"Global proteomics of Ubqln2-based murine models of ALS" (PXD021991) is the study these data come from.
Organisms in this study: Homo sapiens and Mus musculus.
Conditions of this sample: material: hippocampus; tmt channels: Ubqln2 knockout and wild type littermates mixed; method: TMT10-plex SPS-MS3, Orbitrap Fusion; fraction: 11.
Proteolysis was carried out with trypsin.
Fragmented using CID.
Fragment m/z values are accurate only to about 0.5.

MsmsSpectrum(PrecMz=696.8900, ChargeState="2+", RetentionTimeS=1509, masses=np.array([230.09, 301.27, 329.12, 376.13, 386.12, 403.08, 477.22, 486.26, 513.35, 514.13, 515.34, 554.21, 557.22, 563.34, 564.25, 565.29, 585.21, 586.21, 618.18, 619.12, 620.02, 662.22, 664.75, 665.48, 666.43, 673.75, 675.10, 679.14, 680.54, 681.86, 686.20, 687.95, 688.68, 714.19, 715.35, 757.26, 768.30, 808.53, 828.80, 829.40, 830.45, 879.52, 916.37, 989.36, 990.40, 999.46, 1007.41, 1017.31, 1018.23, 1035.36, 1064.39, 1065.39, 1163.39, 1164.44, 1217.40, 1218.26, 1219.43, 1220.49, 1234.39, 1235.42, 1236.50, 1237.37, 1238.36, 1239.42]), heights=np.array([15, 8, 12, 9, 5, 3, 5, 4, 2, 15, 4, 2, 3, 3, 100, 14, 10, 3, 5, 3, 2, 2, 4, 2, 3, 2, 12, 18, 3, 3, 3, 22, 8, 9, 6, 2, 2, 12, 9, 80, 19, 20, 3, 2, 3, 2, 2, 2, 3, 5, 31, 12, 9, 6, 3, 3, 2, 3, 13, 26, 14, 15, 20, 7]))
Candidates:
#1 [TMT6plex]-VGQAEDSTK[TMT6plex] (prob. 99%)
Modified residues: a TMT 6/10/11-plex tag on the N-terminus and a TMT 6/10/11-plex tag on K9; Precursor error: -0.5 ppm; Backbone bonds with an ion: 8 of 8; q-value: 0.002; Source protein: Nuclear pore complex protein Nup214 (Nup214, Q80U93); Location: 1351-1359; Protein's organism: Mus musculus; Observed mass: 1391.765 Da; Order not shown by the fragments: none
Peak identities: 376.13 [y_1]; 477.22 [y_2]; 564.25 [y_3]; 679.14 [y_4]; 808.53 [y_5]; 879.52 [y_6]; 1064.39 [y_8]; 329.12 [b_1]; 386.12 [b_2]; 514.13 [b_3]; 585.21 [b_4]; 714.19 [b_5]; 829.40 [b_6]; 916.37 [b_7]; 1017.31 [b_8]; 990.40 [y_7-NH3]; 999.46 [b_8-H2O]; 301.27 [a_1]; 486.26 [a_3]; 557.22 [a_4]; 686.20 [a_5]; 687.95 [precursor-H2O 2+]; 688.68 [precursor-NH3 2+]; 565.29 [y_3 M+1]; 586.21 [b_4 M+1]; 830.45 [b_6 M+1]; 1065.39 [y_8 M+1]